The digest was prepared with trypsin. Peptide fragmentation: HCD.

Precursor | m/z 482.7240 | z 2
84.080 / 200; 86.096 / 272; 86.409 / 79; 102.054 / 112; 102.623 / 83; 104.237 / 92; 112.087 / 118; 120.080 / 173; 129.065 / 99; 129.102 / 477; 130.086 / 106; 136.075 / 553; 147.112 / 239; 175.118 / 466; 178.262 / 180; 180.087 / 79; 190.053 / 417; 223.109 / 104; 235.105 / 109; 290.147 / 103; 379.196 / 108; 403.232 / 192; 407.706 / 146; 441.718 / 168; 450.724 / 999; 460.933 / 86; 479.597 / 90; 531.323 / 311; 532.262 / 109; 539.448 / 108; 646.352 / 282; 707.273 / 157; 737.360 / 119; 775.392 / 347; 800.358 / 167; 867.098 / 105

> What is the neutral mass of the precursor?
Mass (neutral) 963.433 Da, computed as (m/z − 1.00728) × 2.

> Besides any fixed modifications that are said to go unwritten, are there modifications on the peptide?
Yes, the peptide carries acetylation on the N-terminus and oxidation on M1.

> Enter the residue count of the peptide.
Length: 7 residues.

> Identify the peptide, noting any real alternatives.
(+42.01)-M(+15.99)EDKLDR [confident]

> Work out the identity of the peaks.
84.08 -> Imm-K-NH3, 86.10 -> Imm-L/I, 102.05 -> Imm-E, 112.09 -> Imm-R-NH3, 175.12 -> y1+, 190.05 -> b1+, 290.15 -> y2+, 379.20 -> y6-H2O++, 403.23 -> y3+, 450.72 -> prec-CH4SO++, 531.32 -> y4+, 646.35 -> y5+, 775.39 -> y6+

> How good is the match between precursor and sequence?
m/z (calc) = 482.7238; error = +0.3 ppm.